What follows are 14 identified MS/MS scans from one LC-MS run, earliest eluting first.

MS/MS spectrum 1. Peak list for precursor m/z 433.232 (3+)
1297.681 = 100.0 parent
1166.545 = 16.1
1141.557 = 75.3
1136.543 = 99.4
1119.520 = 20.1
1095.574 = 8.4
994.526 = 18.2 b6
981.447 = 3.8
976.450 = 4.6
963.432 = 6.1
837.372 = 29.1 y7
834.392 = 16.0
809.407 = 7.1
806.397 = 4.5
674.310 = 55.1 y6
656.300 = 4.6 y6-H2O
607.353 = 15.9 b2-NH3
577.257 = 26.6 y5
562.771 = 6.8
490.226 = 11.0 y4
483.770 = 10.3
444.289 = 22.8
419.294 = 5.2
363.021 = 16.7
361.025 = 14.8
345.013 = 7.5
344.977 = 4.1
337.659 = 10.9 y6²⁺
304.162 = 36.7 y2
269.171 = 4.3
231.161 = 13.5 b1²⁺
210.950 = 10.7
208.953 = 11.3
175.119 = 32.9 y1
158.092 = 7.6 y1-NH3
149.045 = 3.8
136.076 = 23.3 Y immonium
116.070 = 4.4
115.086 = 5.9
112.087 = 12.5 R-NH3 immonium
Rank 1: (tmtpro)-RYPSGEER (prob. 99%)
Elemental formula: C49[13C]7H89N15[15N]2O18
Explained intensity: 50%
Taxon: Rattus norvegicus
Measured neutral mass: 1296.674 Da

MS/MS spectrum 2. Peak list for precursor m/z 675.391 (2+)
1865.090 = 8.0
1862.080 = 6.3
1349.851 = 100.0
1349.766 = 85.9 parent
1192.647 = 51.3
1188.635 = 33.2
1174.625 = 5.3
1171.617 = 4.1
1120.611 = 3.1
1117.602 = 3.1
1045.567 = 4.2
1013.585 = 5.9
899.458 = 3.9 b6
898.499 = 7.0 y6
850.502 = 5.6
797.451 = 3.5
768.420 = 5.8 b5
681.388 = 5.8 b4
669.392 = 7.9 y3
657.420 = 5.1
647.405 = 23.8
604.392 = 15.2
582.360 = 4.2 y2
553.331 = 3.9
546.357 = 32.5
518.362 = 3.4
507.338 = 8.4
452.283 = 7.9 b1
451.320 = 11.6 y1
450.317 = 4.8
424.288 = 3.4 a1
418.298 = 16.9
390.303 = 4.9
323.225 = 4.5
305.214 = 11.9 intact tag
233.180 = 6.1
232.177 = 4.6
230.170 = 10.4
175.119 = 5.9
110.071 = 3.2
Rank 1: (tmtpro)-FSAASMK(tmtpro) (prob. 90%)
Elemental formula: C48[13C]14H102N10[15N]4O16S
Explained intensity: 29%
Taxon: Rattus norvegicus
Measured neutral mass: 1348.767 Da

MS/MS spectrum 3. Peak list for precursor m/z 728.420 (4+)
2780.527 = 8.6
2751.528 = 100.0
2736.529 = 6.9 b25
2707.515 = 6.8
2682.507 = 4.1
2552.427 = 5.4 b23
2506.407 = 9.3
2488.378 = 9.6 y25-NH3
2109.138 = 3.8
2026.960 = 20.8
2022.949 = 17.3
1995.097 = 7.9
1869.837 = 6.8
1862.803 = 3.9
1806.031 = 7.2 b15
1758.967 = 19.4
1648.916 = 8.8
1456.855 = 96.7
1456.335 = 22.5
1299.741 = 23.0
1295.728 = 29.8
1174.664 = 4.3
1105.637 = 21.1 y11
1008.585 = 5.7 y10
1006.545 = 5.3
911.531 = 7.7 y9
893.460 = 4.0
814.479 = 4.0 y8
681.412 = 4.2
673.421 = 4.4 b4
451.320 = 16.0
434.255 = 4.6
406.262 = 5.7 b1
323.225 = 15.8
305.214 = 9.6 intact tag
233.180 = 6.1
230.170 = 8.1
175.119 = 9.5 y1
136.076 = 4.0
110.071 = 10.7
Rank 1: (tmtpro)-TPGLLNPRPPSGSARPPPPVTSAALR (prob. 90%)
Elemental formula: C123[13C]7H217N37[15N]2O36
Explained intensity: 17%
Taxon: Rattus norvegicus
Measured neutral mass: 2909.651 Da

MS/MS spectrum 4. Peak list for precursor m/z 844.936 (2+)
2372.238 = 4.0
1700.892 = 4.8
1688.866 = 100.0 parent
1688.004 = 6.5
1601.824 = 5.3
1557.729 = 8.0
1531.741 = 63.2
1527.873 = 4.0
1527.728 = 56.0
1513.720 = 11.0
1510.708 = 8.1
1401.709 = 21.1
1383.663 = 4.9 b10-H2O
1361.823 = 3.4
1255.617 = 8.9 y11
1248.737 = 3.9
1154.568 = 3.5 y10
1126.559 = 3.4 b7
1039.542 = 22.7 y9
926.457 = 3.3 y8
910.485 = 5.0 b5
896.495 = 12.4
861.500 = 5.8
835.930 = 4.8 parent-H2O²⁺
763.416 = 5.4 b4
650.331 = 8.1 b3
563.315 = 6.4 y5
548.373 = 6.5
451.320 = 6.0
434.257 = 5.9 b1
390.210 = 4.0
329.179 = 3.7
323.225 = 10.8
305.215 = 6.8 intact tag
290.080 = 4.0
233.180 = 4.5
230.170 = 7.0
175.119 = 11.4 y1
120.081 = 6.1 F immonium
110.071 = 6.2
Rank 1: (tmtpro)-ETDLFSETSSIR (prob. 99%)
Elemental formula: C66[13C]7H118N16[15N]2O27
Explained intensity: 43%
Measured neutral mass: 1687.857 Da

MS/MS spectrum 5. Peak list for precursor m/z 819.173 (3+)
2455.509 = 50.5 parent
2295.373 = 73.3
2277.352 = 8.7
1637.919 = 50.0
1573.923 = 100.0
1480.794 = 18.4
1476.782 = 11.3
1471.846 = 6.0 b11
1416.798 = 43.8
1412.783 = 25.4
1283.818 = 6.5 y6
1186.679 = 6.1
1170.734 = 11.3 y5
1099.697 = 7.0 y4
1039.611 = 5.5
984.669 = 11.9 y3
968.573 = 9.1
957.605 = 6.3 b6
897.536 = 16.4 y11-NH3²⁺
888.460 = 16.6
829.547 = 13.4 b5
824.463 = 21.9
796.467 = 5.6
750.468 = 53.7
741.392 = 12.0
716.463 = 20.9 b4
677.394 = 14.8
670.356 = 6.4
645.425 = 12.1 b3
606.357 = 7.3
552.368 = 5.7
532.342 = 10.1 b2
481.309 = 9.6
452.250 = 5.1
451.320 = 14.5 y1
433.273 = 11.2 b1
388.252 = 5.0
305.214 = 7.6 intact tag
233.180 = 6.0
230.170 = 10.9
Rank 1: (tmtpro)-QVLALQSQLADTK(tmtpro)K(tmtpro) (prob. 99%)
Elemental formula: C91[13C]21H194N22[15N]6O31
Explained intensity: 28%
Taxon: Rattus norvegicus
Measured neutral mass: 2454.497 Da

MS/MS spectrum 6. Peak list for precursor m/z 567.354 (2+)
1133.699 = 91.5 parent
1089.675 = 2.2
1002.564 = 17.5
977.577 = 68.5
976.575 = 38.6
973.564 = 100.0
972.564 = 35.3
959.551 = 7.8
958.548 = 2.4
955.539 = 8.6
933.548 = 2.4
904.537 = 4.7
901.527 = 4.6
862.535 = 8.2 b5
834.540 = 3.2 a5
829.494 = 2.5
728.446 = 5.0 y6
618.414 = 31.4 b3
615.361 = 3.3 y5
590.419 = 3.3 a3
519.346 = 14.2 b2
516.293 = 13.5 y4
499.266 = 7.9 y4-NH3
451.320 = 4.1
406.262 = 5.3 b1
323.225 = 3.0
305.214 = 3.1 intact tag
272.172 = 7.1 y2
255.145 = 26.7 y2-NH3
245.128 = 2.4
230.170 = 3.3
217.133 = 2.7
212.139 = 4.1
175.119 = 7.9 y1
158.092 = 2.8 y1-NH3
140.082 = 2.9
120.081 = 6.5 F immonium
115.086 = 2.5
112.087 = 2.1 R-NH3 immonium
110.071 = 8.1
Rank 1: (tmtpro)-TLVPFPR (prob. 99%)
Elemental formula: C48[13C]7H89N11[15N]2O12
Explained intensity: 43%
Taxon: Rattus norvegicus
Measured neutral mass: 1132.693 Da

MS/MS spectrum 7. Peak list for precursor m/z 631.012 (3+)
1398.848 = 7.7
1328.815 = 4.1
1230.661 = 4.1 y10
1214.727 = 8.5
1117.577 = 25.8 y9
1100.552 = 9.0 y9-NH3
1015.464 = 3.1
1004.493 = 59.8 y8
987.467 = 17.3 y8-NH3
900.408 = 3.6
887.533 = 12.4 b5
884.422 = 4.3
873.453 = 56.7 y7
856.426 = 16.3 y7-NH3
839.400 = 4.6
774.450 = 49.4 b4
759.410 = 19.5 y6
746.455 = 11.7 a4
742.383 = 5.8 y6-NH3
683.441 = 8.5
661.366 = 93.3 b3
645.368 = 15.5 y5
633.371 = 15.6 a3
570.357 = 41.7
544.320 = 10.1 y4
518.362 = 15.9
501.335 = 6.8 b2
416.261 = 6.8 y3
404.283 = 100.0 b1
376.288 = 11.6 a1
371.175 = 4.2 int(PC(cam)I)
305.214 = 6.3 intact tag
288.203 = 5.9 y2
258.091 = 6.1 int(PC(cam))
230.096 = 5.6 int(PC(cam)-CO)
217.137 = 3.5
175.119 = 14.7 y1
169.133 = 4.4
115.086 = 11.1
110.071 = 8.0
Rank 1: (tmtpro)-VPC(cam)ILMNNTQQLR (prob. 99%)
Elemental formula: C74[13C]7H140N22[15N]2O23S2
Explained intensity: 82%
Taxon: Rattus norvegicus
Measured neutral mass: 1890.014 Da

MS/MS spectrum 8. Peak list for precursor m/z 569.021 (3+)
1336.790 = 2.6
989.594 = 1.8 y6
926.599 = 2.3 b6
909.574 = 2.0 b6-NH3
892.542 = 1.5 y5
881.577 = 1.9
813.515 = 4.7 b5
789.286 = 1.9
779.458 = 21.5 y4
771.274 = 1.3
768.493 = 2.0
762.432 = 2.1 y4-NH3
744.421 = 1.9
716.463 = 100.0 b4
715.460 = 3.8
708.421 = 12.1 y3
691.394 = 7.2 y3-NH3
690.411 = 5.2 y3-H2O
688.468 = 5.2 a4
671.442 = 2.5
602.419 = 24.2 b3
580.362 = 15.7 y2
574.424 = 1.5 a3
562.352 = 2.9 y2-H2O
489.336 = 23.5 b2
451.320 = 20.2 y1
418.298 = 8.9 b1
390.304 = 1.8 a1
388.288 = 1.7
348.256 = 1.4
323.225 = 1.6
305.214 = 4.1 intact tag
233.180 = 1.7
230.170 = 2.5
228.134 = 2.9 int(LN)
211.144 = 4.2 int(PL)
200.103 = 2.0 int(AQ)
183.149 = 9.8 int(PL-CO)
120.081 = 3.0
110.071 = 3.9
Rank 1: (tmtpro)-LALNPLAQEK(tmtpro) (prob. 99%)
Elemental formula: C65[13C]14H135N15[15N]4O21
Explained intensity: 90%
Taxon: Rattus norvegicus
Measured neutral mass: 1704.041 Da

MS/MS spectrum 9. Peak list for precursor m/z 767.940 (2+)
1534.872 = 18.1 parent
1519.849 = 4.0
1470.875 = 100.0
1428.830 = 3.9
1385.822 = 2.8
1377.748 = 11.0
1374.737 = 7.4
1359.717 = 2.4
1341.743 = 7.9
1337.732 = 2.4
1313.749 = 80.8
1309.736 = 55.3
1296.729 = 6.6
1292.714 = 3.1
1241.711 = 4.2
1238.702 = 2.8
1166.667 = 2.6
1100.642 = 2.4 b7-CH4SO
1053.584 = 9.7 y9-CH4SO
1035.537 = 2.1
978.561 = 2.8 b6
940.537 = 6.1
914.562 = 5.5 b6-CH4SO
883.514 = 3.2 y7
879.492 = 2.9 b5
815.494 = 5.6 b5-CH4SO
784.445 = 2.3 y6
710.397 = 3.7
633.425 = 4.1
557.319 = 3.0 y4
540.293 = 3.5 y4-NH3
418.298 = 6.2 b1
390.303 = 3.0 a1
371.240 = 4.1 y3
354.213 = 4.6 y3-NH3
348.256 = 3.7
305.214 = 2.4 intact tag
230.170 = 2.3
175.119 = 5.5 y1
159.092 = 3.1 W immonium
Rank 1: (tmtpro)-LSM(ox)VQVWPVR (prob. 90%)
Elemental formula: C64[13C]7H116N16[15N]2O17S
Explained intensity: 22%
Taxon: Rattus norvegicus
Measured neutral mass: 1533.865 Da

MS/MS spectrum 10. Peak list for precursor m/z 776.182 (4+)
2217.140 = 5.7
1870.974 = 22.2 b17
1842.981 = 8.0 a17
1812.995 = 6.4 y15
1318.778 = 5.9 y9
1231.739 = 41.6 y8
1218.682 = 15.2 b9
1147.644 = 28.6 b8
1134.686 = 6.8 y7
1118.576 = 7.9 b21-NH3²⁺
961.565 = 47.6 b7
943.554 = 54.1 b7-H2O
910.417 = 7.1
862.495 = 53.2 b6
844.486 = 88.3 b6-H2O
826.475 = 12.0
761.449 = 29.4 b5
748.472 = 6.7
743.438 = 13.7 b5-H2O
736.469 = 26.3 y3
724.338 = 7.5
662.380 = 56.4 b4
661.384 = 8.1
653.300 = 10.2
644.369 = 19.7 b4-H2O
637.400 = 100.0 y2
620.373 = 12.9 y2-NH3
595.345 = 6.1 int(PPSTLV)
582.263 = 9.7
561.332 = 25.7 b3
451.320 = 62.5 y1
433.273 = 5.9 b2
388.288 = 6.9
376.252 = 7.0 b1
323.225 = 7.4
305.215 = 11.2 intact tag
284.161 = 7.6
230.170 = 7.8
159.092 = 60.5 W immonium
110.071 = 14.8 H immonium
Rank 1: (tmtpro)-AGQTVTVWAAGAGATHSPPSTLVWK(tmtpro) (prob. 99%)
Elemental formula: C129[13C]14H223N33[15N]4O39
Explained intensity: 90%
Taxon: Rattus norvegicus
Measured neutral mass: 3100.699 Da

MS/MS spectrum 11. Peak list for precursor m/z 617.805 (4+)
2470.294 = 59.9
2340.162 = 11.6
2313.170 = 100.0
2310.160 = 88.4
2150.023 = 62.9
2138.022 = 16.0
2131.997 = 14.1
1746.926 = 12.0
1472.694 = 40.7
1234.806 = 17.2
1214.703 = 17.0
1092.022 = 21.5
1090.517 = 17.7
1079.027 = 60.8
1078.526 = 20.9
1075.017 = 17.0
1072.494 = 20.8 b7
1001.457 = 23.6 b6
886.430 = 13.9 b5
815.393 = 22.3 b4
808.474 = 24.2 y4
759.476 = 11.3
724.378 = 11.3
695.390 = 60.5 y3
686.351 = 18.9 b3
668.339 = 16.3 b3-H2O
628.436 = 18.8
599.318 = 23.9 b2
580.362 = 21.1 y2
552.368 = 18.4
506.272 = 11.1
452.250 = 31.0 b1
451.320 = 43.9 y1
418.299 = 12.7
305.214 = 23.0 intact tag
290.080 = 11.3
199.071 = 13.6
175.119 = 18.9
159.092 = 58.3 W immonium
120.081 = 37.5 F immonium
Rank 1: (tmtpro)-M(ox)FSEADAC(cam)ELWIDEK(tmtpro) (prob. 99%)
Elemental formula: C96[13C]14H168N20[15N]4O35S2
Explained intensity: 38%
Taxon: Rattus norvegicus
Measured neutral mass: 2467.191 Da

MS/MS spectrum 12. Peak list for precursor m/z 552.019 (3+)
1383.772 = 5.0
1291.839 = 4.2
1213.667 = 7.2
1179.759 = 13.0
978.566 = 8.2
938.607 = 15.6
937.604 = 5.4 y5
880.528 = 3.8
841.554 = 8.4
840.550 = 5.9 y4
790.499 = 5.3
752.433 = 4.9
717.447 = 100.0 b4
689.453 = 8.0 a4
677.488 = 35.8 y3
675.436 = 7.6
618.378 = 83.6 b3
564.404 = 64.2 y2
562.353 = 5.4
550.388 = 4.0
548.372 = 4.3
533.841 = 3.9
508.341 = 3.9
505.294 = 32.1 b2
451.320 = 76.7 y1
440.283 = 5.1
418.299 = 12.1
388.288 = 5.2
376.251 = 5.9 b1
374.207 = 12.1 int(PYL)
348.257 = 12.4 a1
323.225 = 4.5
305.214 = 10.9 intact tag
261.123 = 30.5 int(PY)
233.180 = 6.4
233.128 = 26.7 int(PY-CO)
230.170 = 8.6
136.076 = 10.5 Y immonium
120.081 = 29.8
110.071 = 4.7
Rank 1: (tmtpro)-AELVPYLLK(tmtpro) (prob. 99%)
Elemental formula: C67[13C]14H134N12[15N]4O19
Explained intensity: 74%
Taxon: Rattus norvegicus
Measured neutral mass: 1653.035 Da

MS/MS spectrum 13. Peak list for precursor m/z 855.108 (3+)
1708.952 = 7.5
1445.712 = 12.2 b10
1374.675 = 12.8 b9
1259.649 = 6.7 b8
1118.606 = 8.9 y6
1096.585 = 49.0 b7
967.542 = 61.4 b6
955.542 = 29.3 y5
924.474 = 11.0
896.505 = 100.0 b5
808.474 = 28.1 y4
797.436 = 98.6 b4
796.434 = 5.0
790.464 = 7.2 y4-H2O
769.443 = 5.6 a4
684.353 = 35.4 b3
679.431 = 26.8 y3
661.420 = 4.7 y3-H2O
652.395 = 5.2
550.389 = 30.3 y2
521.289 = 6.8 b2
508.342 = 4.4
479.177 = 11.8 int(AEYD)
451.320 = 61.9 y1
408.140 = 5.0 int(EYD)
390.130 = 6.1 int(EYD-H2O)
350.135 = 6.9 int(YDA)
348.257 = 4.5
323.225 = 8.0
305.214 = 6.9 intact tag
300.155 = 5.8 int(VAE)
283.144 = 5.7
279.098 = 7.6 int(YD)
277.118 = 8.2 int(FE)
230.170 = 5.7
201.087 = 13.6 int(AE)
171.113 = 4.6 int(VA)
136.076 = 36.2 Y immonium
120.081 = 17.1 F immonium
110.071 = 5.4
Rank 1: (tmtpro)-SEYIVAEYDAYFEEVK(tmtpro) (prob. 99%)
Elemental formula: C107[13C]14H177N19[15N]4O37
Explained intensity: 92%
Taxon: Rattus norvegicus
Measured neutral mass: 2562.302 Da

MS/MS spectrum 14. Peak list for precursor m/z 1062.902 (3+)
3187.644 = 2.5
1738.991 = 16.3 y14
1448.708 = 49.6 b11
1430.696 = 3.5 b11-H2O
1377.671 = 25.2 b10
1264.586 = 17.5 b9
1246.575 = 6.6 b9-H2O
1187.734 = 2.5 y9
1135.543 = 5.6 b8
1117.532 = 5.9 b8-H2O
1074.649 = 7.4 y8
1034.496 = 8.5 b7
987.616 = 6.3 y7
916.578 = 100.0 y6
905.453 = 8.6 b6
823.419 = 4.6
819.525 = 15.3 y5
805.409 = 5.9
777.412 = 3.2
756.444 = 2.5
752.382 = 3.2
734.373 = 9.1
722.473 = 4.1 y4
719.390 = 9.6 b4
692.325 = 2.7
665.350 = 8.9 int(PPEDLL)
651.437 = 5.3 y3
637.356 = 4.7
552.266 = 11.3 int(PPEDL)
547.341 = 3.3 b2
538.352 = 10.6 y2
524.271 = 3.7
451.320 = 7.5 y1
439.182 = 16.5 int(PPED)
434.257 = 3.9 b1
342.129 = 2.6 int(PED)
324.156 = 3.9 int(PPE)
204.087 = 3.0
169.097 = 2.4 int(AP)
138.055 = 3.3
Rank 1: (tmtpro)-ELGDGEETELAPPEDLLSAPPALSK(tmtpro) (prob. 99%)
Elemental formula: C128[13C]14H230N28[15N]4O49
Explained intensity: 88%
Taxon: Rattus norvegicus
Measured neutral mass: 3185.684 Da

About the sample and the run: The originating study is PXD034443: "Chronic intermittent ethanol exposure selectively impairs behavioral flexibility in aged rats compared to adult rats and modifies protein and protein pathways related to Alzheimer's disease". Species: Rattus norvegicus. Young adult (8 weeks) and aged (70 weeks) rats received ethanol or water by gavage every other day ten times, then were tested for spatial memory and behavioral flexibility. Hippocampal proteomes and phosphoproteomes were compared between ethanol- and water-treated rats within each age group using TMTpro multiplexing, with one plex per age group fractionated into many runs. The sample: material: hippocampus; time: aged (70 weeks old at start); tmt mix: ethanol gavage and water gavage rats; fraction: 16. The protease used was trypsin. The instrument used was Q Exactive HF.